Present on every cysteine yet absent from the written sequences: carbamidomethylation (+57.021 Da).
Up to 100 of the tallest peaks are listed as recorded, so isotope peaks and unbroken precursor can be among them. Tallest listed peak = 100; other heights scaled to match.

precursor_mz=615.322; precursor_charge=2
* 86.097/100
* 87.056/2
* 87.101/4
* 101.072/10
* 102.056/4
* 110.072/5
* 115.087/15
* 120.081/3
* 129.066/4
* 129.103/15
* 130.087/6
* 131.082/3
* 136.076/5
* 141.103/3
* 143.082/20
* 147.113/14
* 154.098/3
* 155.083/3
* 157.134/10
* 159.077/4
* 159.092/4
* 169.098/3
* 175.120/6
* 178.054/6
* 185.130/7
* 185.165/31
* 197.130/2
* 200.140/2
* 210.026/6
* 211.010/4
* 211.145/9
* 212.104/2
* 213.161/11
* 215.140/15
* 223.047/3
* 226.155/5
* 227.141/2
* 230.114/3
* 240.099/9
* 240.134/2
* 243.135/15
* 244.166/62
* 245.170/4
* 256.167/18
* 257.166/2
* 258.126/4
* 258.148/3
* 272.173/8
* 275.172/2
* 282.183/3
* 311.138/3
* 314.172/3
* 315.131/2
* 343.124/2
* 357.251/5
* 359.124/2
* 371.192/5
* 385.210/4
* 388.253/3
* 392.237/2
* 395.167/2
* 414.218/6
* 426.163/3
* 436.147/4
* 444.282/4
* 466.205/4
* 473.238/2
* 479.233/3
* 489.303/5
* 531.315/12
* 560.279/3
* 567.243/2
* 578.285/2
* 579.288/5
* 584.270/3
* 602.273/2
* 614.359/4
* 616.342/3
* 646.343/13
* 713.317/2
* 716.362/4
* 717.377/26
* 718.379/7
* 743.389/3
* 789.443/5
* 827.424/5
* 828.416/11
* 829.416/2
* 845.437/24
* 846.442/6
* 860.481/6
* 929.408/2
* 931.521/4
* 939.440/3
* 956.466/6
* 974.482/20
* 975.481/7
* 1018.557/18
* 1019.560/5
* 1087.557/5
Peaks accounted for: 147.113 y1 +K, 244.166 y2 +P, 357.251 y3 +L, 444.282 y4 +S, 531.315 y5 +S, 646.343 y6 +D, 717.377 y7 +A, 845.437 y8 +Q, 974.482 y9 +E, 1087.557 y10 +L, 143.082 b2 +AA, 256.167 b3 +L, 385.210 b4 +E, 129.103 y1-H2O, 130.087 y1-NH3, 226.155 y2-H2O, 227.141 y2-NH3, 827.424 y8-H2O, 828.416 y8-NH3, 414.218 y8-H2O++, 956.466 y9-H2O, 479.233 y9-NH3++, 115.087 a2, 157.134 int AL-CO, 185.130 int AL, 211.145 int LP, 215.140 int LE-CO, 243.135 int LE, 314.172 int ALE, 315.131 int QAD, 371.192 int LEQ, 86.097 Imm-L/I, 101.072 Imm-Q, 102.056 Imm-E, 87.101 Imm-L/I 13C, 245.170 y2 13C, 718.379 y7 13C, 829.416 y8-NH3 13C, 846.442 y8 13C, 975.481 y9 13C
Best match: AALEQADSSLPK
Confidence: 99%
Alternatives: n/a
Mods: none
Calculated monoisotopic mass: 1228.6299 Da
Share of listed intensity explained: 66%
Bonds covered: 10 of 11
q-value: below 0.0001
Protein match: Diphosphomevalonate decarboxylase ERG19 (ERG19, I1S130)
Organism: Gibberella zeae
Observed mass: 1228.629 Da
Residues whose order the peaks leave open: none
Further peaks fit a co-eluting peptide: LVSAASNVTLQK [z=2] - 213.161 b2, 275.172 y2, 489.303 y4, 789.443 y7, 860.481 y8, 931.521 y9, 1018.557 y10

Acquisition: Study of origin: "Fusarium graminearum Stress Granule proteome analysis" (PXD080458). Species sampled: Fusarium graminearum. Experimental condition: extract: stress granule-enriched fraction. For digestion, trypsin was used. Instrument | Q Exactive.